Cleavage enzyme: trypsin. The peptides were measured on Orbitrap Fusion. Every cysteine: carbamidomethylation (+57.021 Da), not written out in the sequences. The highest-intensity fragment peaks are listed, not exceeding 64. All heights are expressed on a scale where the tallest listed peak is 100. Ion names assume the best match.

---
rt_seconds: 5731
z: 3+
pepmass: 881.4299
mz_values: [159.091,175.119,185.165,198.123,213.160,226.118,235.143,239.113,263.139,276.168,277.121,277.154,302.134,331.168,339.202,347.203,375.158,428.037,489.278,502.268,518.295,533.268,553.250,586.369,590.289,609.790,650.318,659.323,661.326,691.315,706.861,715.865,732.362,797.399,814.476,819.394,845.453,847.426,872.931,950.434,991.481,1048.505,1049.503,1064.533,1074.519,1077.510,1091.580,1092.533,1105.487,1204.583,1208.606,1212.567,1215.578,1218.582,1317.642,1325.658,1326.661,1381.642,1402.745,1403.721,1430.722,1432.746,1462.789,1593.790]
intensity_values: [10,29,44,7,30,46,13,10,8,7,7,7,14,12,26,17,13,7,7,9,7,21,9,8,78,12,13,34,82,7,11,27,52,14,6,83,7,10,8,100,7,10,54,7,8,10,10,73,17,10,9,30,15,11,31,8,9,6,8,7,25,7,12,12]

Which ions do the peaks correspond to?
y1 +R	175.119
y2 +T	276.168
y3 +A	347.203
y5 +GE	533.268
y6 +G	590.289
y7 +A	661.326
y7^2+	331.168
y8 +A	732.362
y9 +S	819.394
y10 +M	950.434
y11 +V	1049.503
y12 +Y	1212.567
y13 +L	1325.658
y21^2+	1077.510
y23^2+ +FE	1215.578
b2 +IV	213.160
b7	847.426
b9 +SG	991.481
b10 +T	1092.533
b12 +PQ	1317.642
b12^2+	659.323
b13 +L	1430.722
b13^2+	715.865
b14 +Y	1593.790
b14^2+	797.399
b10-H2O	1074.519
b12-H2O^2+	650.318
b13-H2O^2+	706.861
a2	185.165
a10	1064.533
int. PQ-CO	198.123
int. PQ	226.118
int. YV-CO	235.143
int. YV	263.139
int. LY	277.154
int. EAT	302.134
int. PQL	339.202
int. PQLY	502.268
y13 13C	1326.661

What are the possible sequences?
{"IVFESDRSGTPQLYVMSAAGGEATR": "99%"}

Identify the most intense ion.
The peak at m/z 950.434 is the ion y10, which here means the last 10 residues (MSAAGGEATR), charge 1+.

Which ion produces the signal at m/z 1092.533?
For m/z 1092.533, the assignment is b10: the first 10 residues (IVFESDRSGT), charge 1+.